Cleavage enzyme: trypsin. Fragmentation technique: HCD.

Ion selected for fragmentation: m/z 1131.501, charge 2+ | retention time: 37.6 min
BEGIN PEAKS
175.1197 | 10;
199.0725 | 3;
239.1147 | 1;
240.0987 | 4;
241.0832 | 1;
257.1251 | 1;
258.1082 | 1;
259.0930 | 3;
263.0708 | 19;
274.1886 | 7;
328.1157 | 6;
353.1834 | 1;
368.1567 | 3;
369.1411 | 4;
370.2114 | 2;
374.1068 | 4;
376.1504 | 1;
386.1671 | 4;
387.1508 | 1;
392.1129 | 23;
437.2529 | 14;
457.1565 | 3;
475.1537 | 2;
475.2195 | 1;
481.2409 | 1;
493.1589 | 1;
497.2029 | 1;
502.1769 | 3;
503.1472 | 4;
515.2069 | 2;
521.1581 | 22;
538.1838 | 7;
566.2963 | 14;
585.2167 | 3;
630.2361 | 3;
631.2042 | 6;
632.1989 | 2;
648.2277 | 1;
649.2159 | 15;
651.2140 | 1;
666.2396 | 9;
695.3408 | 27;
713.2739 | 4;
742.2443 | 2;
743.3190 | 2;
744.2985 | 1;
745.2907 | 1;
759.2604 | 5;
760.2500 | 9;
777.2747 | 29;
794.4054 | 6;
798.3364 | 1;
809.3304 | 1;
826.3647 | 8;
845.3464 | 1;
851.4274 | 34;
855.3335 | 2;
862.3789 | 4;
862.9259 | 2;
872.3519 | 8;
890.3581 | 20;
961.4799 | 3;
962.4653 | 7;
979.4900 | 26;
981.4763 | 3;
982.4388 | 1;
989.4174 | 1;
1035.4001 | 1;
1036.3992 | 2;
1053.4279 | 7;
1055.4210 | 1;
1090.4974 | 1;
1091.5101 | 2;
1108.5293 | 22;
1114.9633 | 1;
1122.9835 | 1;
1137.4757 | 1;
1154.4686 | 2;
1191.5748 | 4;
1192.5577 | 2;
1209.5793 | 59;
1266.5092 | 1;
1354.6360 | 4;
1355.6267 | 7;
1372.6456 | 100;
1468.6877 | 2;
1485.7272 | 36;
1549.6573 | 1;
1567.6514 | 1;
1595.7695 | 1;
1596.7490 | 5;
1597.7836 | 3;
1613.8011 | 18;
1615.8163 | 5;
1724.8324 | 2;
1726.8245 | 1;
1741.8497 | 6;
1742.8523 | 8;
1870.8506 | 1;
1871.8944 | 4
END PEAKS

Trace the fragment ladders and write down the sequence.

A precursor at m/z 1131.501 with charge 2+ means a neutral mass of 2260.987 Da.

y series | from C-terminus | start H2O + H+ (19.018):
y1 175.1197: +156.1019 = R
y2 274.1886: +99.0689 = V
y3 437.2529: +163.0643 = Y
y4 566.2963: +129.0434 = E
y5 695.3408: +129.0445 = E
y6 794.4054: +99.0646 = V
y7 851.4274: +57.0220 = G
y8 979.4900: +128.0626 = Q
y9 1108.5293: +129.0393 = E
y10 1209.5793: +101.0500 = T
y11 1372.6456: +163.0663 = Y
y12 1485.7272: +113.0816 = L/I
y13 1613.8011: +128.0739 = Q
y14 1741.8497: +128.0486 = Q
From the last y ion up to MH+: 520.15 = a gap (residues unknown)

b series (read from the N-terminus; start 1.007, a proton):
b2 263.0708: +262.0635 = a gap (could be D + M(+15.99), or M + M, in either order)
b3 392.1129: +129.0421 = E
b4 521.1581: +129.0452 = E
b5 649.2159: +128.0578 = Q
b6 777.2747: +128.0588 = Q
b7 890.3581: +113.0834 = L/I
b8 1053.4279: +163.0698 = Y
b9 1154.4686: +101.0407 = T
b? 1567.6514: +413.1828 = a gap (residues unknown)

What the steps support is <262.0635>EEQQLYTEQGVEEYVR; they leave the rest open. Leu and Ile weigh the same, so both are written L.

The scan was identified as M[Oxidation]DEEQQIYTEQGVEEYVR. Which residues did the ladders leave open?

262.0635 Da is M[Oxidation]D, whose residues add up to 262.062.
Peptide mass: 2260.979 Da (calculated).

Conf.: 0.99
Matched peaks: 175.1197 y1; 199.0725 b2-CH4SO; 240.0987 int. EQ-H2O; 241.0832 int. EE-H2O; 257.1251 int. QQ; 258.1082 int. EQ; 259.0930 int. EE; 263.0708 b2; 274.1886 y2; 328.1157 b3-CH4SO; 368.1567 int. EQQ-H2O; 369.1411 int. EEQ-H2O; 370.2114 int. QQI; 374.1068 b3-H2O; 386.1671 int. EQQ; 387.1508 int. EEQ; 392.1129 b3; 437.2529 y3; 457.1565 b4-CH4SO; 493.1589 a4; 502.1769 int. DEEQ; 503.1472 b4-H2O; 521.1581 b4; 566.2963 y4; 585.2167 b5-CH4SO; 631.2042 b5-H2O; 649.2159 b5; 695.3408 y5; 713.2739 b6-CH4SO; 759.2604 b6-H2O; 760.2500 b6-NH3; 777.2747 b6; 794.4054 y6; 826.3647 b7-CH4SO; 851.4274 y7; 872.3519 b7-H2O; 890.3581 b7; 961.4799 y8-H2O; 962.4653 y8-NH3; 979.4900 y8; 1035.4001 b8-H2O; 1036.3992 b8-NH3; 1053.4279 b8; 1091.5101 y9-NH3; 1108.5293 y9; 1122.9835 p-NH3 2+; 1154.4686 b9; 1191.5748 y10-H2O; 1192.5577 y10-NH3; 1209.5793 y10; 1354.6360 y11-H2O; 1355.6267 y11-NH3; 1372.6456 y11; 1468.6877 y12-NH3; 1485.7272 y12; 1549.6573 b13-H2O; 1567.6514 b13; 1595.7695 y13-H2O; 1596.7490 y13-NH3; 1613.8011 y13; 1724.8324 y14-NH3; 1741.8497 y14; 1742.8523 y14 iso1